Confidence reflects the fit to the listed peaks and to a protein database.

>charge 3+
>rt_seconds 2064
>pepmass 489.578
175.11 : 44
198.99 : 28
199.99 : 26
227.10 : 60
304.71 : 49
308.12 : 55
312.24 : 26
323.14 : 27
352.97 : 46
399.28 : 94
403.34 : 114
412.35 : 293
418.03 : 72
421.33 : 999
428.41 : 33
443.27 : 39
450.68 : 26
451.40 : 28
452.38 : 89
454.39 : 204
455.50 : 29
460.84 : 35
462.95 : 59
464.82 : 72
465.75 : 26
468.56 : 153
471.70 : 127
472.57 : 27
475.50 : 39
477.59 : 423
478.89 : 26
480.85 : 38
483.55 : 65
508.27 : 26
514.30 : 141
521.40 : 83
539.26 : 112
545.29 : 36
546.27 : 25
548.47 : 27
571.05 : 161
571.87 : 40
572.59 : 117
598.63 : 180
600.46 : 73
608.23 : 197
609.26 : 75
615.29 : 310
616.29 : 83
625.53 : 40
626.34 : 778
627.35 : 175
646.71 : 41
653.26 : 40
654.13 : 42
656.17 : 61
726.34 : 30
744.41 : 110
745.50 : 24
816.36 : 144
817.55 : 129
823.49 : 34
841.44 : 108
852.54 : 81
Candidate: [TMTpro]-FSSPETDSHR
Probability: 0.99
Chemical formula: C56[13C]7H96N16[15N]2O22
Monoisotopic mass: 1465.7122 Da
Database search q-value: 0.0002
Precursor neutral mass: 1465.712 Da
Fragment assignments:
421.33 y7²⁺
626.34 b3
477.59 b6²⁺
615.29 y5
412.35 y7-H2O²⁺
627.35 b3 iso1
468.56 b6-H2O²⁺
514.30 y4
539.26 b2
744.41 y6
841.44 y7
399.28 y3
452.38 b1
616.29 y5 iso1
521.40 b2-H2O
852.54 b5
464.82 y8²⁺
175.11 y1
508.27 y9²⁺
312.24 y2
745.50 y6 iso1

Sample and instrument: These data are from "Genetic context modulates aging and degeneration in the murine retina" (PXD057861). The sample was sourced from Mus musculus. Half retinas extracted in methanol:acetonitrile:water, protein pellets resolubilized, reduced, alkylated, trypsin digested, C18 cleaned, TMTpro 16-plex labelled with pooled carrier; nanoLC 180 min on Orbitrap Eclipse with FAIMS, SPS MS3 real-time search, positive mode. Protein digestion was performed with trypsin. Acquisition: CID on Orbitrap Eclipse. MS2 resolution: low (0.5 m/z tolerance).